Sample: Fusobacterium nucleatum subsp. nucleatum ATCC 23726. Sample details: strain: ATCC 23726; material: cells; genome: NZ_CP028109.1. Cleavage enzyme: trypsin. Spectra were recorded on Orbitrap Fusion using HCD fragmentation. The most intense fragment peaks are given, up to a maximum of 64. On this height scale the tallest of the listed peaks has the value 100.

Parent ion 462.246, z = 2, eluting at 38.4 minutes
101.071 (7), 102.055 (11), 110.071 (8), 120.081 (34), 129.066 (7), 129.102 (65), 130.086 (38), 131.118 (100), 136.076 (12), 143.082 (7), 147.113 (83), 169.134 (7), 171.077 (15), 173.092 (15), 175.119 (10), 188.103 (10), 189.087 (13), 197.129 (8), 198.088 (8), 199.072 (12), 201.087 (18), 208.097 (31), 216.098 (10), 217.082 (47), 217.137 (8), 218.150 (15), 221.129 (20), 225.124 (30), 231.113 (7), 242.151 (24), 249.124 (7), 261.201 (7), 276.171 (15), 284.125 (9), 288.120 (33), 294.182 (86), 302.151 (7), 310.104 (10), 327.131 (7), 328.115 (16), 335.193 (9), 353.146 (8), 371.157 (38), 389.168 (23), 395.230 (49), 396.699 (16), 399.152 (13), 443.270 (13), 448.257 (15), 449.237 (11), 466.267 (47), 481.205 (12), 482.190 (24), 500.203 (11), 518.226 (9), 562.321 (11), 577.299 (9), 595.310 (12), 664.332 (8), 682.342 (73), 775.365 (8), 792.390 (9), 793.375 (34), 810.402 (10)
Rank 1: LQSEATFK (0.99)
Molecular formula: C41H66N10O14 | Monoisotopic mass: 922.4760 Da | Matched intensity: 67% | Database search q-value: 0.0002 | Species: Fusobacterium nucleatum | Measured neutral mass: 922.477 Da | Residues the ladder does not order: none
Peaks accounted for: 101.071 (imm(Q)); 102.055 (imm(E)); 120.081 (imm(F)); 129.102 (y1-H2O); 130.086 (y1-NH3); 147.113 (y1); 173.092 (internal AT); 188.103 (internal QS-CO); 189.087 (internal SE-CO); 198.088 (internal QS-H2O); 199.072 (internal SE-H2O); 201.087 (internal EA); 216.098 (internal QS); 217.082 (internal SE); 221.129 (internal TF-CO); 225.124 (b2-NH3); 231.113 (internal TF-H2O); 242.151 (b2); 249.124 (internal TF); 276.171 (y2-H2O); 288.120 (internal SEA); 294.182 (y2); 389.168 (internal SEAT); 395.230 (y3); 396.699 (y7-H2O^2); 448.257 (y4-H2O); 449.237 (y4-NH3); 466.267 (y4); 577.299 (y5-H2O); 595.310 (y5); 664.332 (y6-H2O); 682.342 (y6); 792.390 (y7-H2O); 793.375 (y7-NH3); 810.402 (y7)